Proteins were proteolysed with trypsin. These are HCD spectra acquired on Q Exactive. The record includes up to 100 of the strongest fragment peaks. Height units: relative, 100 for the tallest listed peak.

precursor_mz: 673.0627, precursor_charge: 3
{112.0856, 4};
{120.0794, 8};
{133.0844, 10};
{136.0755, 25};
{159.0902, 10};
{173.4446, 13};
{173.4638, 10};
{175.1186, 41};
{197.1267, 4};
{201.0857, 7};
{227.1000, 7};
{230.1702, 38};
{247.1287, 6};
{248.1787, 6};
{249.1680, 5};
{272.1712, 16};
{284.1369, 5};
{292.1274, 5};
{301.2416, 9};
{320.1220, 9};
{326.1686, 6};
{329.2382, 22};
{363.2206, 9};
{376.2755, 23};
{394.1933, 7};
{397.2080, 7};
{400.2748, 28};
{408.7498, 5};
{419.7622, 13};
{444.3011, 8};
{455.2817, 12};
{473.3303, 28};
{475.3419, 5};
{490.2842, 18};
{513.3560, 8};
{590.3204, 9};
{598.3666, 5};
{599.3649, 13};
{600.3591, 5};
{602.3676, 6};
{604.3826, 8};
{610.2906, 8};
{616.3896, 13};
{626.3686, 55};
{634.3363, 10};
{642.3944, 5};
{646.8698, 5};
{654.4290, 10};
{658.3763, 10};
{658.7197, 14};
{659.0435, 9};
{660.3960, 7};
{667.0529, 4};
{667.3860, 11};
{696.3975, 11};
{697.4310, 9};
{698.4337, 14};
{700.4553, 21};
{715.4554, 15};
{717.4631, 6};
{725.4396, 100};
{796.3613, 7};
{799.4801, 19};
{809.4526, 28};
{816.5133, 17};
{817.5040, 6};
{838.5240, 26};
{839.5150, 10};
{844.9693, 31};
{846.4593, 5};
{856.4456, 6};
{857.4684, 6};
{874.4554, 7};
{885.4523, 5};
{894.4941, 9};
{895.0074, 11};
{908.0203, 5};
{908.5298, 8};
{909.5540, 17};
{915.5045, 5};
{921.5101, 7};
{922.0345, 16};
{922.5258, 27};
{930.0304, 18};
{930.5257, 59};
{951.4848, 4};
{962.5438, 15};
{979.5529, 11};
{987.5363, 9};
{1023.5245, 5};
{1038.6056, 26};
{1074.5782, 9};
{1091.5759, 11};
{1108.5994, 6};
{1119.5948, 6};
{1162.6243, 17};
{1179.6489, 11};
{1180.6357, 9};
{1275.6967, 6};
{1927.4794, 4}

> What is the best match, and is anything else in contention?
[TMT6plex]-VAPEVIAEYTVTALRR, 0.99

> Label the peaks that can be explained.
725.4396,b5
626.3686,b4
175.1186,y1
230.1702,whole tag
844.9693,y15++
809.4526,y14++
400.2748,b2
1038.6056,b8
838.5240,b6
136.0755,immonium Y
329.2382,b1
799.4801,y7-NH3
490.2842,y8++
816.5133,y7
1162.6243,y10-NH3
909.5540,b7
922.0345,b15++
715.4554,y6
962.5438,y8-NH3
698.4337,y6-NH3
616.3896,y5
599.3649,y5-NH3
667.3860,precursor-NH3+++
696.3975,y12++
1091.5759,y9-NH3
1179.6489,y10
979.5529,y8
301.2416,a1
590.3204,y10++
444.3011,y3
227.1000,internal PE
201.0857,internal AE
397.2080,internal APEV
1108.5994,y9
326.1686,internal PEV
1275.6967,y11-NH3
598.3666,y5-H2O
408.7498,y7++
646.8698,y11++
667.0529,precursor-H2O+++
112.0856,immonium R-NH3

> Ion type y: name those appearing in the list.
y1, y3, y5, y6, y7, y8, y9, y10, y11, y12, y14 and y15.

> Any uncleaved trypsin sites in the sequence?
1 (after R15).

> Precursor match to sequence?
Theory gives m/z 673.0596; the error is then +4.6 ppm.